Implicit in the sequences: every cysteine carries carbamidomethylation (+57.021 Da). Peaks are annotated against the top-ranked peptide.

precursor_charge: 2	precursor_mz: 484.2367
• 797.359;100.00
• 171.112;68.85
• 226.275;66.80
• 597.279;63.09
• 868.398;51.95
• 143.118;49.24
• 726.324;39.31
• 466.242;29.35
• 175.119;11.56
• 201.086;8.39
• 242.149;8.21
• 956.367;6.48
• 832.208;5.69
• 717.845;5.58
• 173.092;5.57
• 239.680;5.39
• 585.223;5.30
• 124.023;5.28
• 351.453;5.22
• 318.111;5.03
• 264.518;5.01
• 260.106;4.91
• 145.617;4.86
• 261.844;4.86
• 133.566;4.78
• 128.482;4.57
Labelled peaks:
- a2, 143.118
- b2, 171.112
- internal-AE-CO, 173.092
- y1, 175.119
- internal-AE, 201.086
- b3, 242.149
- internal-MGA, 260.106
- internal-EMG, 318.111
- y4, 466.242
- y5, 597.279
- y6, 726.324
- y7, 797.359
- y8, 868.398
Candidate peptides:
1. VAAEMGAYR	0.99
Modified residues: none
Formula: C41H66N12O13S
Precursor mass error: -0.5 ppm
Share of listed intensity explained: 77%
Cleavages seen: 6 of 8
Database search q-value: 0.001
Source protein: isoleucine--tRNA ligase (CHLRE_16g651750v5, A8J9F3)
Position in protein: 731-739
Organism: Chlamydomonas reinhardtii
Precursor neutral mass: 966.459 Da
Cleavage: one end was not made by the enzyme
Order taken from the database: G6-Y8

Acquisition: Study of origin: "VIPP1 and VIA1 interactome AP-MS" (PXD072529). The study covers Synechocystis sp. PCC 6803 and Chlamydomonas reinhardtii. Conditions of this sample: extract: co-immunoprecipitation eluate, in-gel trypsin digest. For digestion, trypsin was used. The peptide ions were fragmented by HCD.